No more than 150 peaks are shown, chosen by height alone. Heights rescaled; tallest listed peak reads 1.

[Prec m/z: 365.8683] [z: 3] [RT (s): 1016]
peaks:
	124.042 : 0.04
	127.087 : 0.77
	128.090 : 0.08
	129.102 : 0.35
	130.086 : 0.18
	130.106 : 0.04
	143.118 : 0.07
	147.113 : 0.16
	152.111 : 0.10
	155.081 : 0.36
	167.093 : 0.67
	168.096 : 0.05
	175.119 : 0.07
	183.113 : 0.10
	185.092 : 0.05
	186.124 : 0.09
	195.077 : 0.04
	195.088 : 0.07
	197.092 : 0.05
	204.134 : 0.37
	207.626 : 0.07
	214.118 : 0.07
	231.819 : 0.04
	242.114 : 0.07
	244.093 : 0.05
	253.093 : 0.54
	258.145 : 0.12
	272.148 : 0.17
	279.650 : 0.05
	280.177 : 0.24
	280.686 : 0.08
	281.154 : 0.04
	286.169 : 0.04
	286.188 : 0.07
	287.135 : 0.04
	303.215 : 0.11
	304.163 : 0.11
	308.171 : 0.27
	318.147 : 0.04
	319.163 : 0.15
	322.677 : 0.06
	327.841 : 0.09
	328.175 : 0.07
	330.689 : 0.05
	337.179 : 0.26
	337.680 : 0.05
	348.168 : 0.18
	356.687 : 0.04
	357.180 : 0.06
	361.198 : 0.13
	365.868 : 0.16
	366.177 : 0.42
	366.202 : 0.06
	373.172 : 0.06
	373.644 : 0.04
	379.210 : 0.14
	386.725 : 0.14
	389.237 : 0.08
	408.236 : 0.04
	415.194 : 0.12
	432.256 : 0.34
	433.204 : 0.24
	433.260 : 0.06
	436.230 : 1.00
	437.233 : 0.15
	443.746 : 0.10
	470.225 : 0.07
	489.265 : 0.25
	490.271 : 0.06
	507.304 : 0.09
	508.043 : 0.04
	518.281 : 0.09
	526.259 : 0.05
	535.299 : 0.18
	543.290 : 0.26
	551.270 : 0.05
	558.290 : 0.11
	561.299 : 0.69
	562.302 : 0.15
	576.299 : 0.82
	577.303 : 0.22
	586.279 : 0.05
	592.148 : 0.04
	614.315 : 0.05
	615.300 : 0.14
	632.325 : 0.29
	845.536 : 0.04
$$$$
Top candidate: [+57.0215]-HLAGVEERK (45%); or H[+57.0215]LAGVEERK (40%)
The fragments leave the site open.
Protein: SWI/SNF complex subunit SMARCC2 (LOC113499562, A0A7E5W5W6)
Protein positions: 831-839
Observed mass: 1094.583 Da
Identified fragments (first sequence): 129.102 = y1-H2O, 130.086 = y1-NH3, 130.106 = y1-H2O iso1, 147.113 = y1, 152.111 = y2 2+, 167.093 = a1, 168.096 = a1 iso1, 195.088 = b1, 207.626 = y3-H2O 2+, 272.148 = y4-H2O 2+, 280.177 = a2, 281.154 = y4 2+, 286.188 = y2-NH3, 303.215 = y2, 308.171 = b2, 330.689 = y5 2+, 361.198 = b3-H2O, 365.868 = parent 3+, 366.202 = parent 3+ iso1, 379.210 = b3, 408.236 = a4, 415.194 = internal-EER, 432.256 = y3, 433.260 = y3 iso1, 436.230 = b4, 437.233 = b4 iso1, 507.304 = a5, 535.299 = b5, 543.290 = y4-H2O, 561.299 = y4, 562.302 = y4 iso1

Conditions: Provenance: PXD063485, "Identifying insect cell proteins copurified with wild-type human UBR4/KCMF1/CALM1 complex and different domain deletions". The sample was prepared from Trichoplusia ni. Proteins were digested with trypsin. Run on Orbitrap Exploris 480, fragmented with HCD.